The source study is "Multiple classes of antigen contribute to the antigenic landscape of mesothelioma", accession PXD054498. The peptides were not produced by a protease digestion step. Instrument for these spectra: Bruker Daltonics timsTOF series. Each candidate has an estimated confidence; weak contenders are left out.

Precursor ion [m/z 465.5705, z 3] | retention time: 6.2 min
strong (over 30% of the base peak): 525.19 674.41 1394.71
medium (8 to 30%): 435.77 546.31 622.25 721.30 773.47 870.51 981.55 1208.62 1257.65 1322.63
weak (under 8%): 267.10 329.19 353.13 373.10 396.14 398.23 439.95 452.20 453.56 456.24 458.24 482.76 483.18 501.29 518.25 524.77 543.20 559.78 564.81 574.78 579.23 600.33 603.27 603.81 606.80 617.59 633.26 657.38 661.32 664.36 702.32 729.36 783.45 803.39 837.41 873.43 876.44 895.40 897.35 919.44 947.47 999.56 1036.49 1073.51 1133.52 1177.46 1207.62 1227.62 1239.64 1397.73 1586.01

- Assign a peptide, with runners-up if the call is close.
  {"HEEEPVKKRGW": "high, 99%"}

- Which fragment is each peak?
  267.10 = b2 | 329.19 = y5-17^2 | 396.14 = b3 | 435.77 = y7^2 | 525.19 = b4 | 546.31 = y4 | 564.81 = y9^2 | 622.25 = b5 | 657.38 = y5-17 | 674.41 = y5 | 721.30 = b6 | 773.47 = y6 | 870.51 = y7 | 981.55 = y8-18 | 999.56 = y8 | 1239.64 = y10-18 | 1257.65 = y10 | 1394.71 = precursor

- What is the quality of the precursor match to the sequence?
  Error in ppm: -14.7 (calculated m/z 465.5774).

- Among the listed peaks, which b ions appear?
  b2, b3, b4, b5 and b6.

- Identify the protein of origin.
  SWI/SNF-related matrix-associated actin-dependent regulator of chromatin subfamily E member 1-related (HMG20B, Q9P0W2), residues 46 to 56.